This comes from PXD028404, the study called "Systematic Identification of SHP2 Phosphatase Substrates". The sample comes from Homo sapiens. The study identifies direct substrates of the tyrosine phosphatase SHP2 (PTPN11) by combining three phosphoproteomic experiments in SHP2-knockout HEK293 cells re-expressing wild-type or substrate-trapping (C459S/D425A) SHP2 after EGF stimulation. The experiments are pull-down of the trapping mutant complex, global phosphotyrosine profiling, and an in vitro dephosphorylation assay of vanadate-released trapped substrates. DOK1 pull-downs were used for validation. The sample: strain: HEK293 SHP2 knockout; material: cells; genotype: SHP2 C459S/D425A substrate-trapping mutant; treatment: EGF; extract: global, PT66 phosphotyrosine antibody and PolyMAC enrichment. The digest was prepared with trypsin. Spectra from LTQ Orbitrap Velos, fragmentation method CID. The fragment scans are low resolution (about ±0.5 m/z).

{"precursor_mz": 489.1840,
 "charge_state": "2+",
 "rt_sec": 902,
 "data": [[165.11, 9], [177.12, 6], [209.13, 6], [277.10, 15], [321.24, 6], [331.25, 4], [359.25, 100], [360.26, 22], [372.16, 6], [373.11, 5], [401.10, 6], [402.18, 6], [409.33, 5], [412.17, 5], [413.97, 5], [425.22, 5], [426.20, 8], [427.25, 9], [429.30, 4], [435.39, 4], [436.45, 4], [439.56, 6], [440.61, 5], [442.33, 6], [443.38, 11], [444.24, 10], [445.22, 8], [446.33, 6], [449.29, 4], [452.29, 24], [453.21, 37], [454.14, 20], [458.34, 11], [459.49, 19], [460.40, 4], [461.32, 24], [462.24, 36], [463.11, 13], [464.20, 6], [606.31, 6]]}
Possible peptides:
1. ATQASQEY(+79.97) | good, 85%
2. ATQAS(+79.97)QEY | speculative, 5%
The doubt is over which residue is modified.
Mods: phosphorylation on Y8
Precursor error: -0.5 ppm
From protein: Histone H2AX (H2AX, P16104)
Taxon: Homo sapiens
Order taken from the database: A1-A4, S5-Y8
Marked peaks for the first candidate:
y4: 606.31
b5-NH3: 442.33
b4: 372.16